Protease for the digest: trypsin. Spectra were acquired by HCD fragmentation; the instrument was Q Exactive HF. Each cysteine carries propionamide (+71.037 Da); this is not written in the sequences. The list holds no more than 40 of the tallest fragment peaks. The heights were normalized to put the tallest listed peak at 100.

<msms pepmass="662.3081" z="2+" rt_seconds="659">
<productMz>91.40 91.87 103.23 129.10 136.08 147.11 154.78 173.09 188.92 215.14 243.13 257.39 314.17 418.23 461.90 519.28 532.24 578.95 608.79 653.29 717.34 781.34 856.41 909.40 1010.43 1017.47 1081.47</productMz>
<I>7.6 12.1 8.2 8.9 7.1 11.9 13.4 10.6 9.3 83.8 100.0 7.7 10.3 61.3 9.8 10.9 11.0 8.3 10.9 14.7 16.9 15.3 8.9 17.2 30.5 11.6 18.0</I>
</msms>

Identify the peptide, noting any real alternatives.
1. LEATQDM[+15.9949]TPSSK, 99%

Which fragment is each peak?
y1-H2O (129.10); y1 (147.11); int(AT) (173.09); a2 (215.14); b2 (243.13); b3 (314.17); y4 (418.23); y5 (519.28); y10-H2O 2+ (532.24); y7-CH4SO (717.34); y7 (781.34); y8 (909.40); y9 (1010.43); y10 (1081.47)

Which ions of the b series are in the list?
b2 and b3.

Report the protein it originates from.
Microtubule-associated protein 2 (MAP2, P11137), residues 1072 to 1083.

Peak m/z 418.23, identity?
m/z: 418.23 | Ion: y4 | Description: the last 4 residues (PSSK), charge 1+